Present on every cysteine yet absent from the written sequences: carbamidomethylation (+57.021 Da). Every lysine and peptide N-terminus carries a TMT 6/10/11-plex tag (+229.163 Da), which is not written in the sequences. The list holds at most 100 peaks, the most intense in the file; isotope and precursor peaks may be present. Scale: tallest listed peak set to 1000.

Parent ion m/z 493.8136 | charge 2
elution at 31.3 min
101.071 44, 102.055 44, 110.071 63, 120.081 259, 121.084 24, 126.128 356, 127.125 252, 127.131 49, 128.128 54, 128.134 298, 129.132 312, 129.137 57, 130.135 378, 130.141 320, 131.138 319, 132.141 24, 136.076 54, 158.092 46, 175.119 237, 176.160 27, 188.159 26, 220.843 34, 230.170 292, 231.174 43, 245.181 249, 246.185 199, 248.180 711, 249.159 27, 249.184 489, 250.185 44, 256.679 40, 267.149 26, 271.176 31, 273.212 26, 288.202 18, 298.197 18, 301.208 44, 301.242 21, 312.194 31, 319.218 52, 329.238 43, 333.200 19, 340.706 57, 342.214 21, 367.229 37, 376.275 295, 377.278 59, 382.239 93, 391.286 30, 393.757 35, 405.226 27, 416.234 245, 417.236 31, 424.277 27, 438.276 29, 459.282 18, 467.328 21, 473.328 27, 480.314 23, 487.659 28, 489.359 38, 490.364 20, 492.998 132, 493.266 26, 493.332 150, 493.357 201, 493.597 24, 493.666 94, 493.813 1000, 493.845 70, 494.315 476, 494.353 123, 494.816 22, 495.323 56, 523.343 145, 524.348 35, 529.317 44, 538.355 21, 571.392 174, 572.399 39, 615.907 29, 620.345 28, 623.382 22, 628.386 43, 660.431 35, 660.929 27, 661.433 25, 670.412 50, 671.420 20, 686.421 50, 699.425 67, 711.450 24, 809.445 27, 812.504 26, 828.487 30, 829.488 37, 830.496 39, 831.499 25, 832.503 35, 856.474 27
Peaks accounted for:
126.128 → tag reporter
127.125 → tag reporter
127.131 → tag reporter
128.128 → tag reporter
128.134 → tag reporter
129.132 → tag reporter
129.137 → tag reporter
130.135 → tag reporter
130.141 → tag reporter
131.138 → tag reporter
132.141 → tag reporter iso1
158.092 → y1-NH3
175.119 → y1
230.170 → tag ion
231.174 → tag ion iso1
271.176 → y2-NH3
273.212 → a1
288.202 → y2
301.208 → b1
342.214 → y3-NH3
416.234 → b2
417.236 → b2 iso1
493.813 → prec²⁺
494.315 → prec²⁺ iso1
494.816 → prec²⁺ iso2
529.317 → b3
571.392 → y5
572.399 → y5 iso1
628.386 → b4
686.421 → y6
699.425 → b5
812.504 → b6
Rank 1: AN[+0.9840]LVALR
Confidence: 99%
Competing matches: n/a
Chemical formula: C41[13C]4H80N11[15N]O12
Calculated mass: 985.6123 Da
Matched intensity: 52%
Bonds covered: 6 of 6
Stretches of unproven order: none

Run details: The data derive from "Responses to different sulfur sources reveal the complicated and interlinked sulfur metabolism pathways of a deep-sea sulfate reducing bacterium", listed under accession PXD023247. The analysed material came from Oceanidesulfovibrio marinus. Peptides were generated by digestion with trypsin. For these measurements the instrument was Q Exactive Plus and fragmentation was done by HCD.